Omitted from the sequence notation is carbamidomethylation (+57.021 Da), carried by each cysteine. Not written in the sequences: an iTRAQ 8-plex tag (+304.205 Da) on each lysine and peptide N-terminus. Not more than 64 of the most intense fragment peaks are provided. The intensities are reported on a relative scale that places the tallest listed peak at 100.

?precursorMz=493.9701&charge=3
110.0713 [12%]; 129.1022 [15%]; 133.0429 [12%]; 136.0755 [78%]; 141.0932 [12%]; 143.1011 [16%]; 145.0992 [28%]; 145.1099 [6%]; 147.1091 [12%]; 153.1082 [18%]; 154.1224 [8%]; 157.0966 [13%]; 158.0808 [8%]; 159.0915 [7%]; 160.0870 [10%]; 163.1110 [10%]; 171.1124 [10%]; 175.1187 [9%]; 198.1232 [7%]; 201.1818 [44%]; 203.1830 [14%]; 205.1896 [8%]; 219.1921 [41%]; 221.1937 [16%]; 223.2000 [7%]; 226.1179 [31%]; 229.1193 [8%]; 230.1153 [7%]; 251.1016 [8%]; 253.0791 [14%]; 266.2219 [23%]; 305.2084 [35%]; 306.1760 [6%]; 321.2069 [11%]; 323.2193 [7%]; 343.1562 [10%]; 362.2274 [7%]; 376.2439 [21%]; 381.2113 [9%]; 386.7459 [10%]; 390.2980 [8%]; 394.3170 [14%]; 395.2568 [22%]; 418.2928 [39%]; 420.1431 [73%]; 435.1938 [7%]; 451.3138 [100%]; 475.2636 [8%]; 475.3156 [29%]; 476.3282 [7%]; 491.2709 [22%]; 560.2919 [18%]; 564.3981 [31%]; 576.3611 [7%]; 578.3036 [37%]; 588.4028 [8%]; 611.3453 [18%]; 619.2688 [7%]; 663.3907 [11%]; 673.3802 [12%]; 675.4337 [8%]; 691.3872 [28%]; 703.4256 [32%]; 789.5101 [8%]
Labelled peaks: 451.3138: y1+ +K | 564.3981: y2+ +L | 789.5101: y4+ +PQ | 395.2568: y4++ | 376.2439: b1+ +A | 491.2709: b2+ +D | 578.3036: b3+ +S | 691.3872: b4+ +L | 675.4337: y3-NH3+ | 386.7459: y4-NH3++ | 560.2919: b3-H2O+ | 673.3802: b4-H2O+ | 663.3907: a4+ | 305.2084: whole tag
What it could be:
1. ADSLPQLK | confident, 98%
PTMs: only the fixed ones
Molecular formula: C52[13C]14H114N16[15N]2O19
Calculated monoisotopic mass: 1478.8918 Da
Share of listed intensity explained: 31%
Backbone bonds with an ion: 6 of 7
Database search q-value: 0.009
From protein: Fibronectin type-III domain-containing protein (C7M84_005575, A0A3R7SUM1)
Location: 149-156
Order not fixed by the main ion series: P5-Q6

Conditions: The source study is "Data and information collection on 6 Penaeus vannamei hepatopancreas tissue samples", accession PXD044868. Origin (species): Penaeus vannamei. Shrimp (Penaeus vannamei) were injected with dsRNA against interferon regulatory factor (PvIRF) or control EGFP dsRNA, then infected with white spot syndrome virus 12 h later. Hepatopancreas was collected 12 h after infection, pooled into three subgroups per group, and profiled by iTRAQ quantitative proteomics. Experimental condition: material: hepatopancreas; treatment: white spot syndrome virus infection; time: 12 h post infection. Digestion protease: trypsin. The instrument used was Q Exactive HF.